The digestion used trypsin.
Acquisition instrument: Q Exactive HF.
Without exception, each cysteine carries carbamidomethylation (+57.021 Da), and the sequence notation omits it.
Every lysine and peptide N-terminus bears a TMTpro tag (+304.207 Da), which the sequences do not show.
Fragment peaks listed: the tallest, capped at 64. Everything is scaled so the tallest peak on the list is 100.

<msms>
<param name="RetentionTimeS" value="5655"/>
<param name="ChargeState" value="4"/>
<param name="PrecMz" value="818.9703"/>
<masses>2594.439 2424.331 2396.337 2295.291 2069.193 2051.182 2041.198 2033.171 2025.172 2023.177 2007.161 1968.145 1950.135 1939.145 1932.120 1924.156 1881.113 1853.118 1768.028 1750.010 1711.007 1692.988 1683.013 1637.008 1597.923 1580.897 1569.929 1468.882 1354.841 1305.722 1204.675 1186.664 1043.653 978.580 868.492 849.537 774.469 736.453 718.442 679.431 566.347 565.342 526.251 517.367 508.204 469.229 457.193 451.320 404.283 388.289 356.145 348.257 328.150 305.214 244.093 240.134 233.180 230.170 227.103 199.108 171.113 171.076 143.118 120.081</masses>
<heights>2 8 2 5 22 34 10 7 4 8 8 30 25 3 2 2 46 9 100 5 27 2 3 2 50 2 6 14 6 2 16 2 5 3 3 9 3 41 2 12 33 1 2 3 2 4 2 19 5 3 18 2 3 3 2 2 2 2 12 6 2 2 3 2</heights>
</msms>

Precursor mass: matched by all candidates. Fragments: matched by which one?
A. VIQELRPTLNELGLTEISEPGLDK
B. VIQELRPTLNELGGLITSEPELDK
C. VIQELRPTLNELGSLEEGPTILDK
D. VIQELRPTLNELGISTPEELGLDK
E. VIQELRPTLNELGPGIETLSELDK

VIQELRPTLNELGISTPEELGLDK, candidate D.

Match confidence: 99%
Annotation:
1768.03	b13
1597.92	b11
1881.11	b14
736.45	y4
2051.18	b16-H2O
566.35	y2
1968.15	b15
1711.01	b12
1950.14	b15-H2O
2069.19	b16
451.32	y1
356.15	internal PEE
1204.68	y8
1468.88	b10
227.10	internal PE
679.43	y3
2041.20	a16
1853.12	a14
849.54	y5
2424.33	b19
1354.84	b9
1569.93	a11
199.11	internal PT
2295.29	b18
404.28	b1
1750.01	b13-H2O
1043.65	b6
469.23	internal PEEL
305.21	tag ion
774.47	b4
1683.01	a12
143.12	internal LG-CO
978.58	y6
328.15	internal TPE
517.37	b2
526.25	internal PEELG
1580.90	b11-NH3
1186.66	y8-H2O
2594.44	b21
2396.34	a19
718.44	y4-H2O
1692.99	b12-H2O
171.11	internal LG
457.19	internal TPEE
244.09	internal NE
1305.72	y9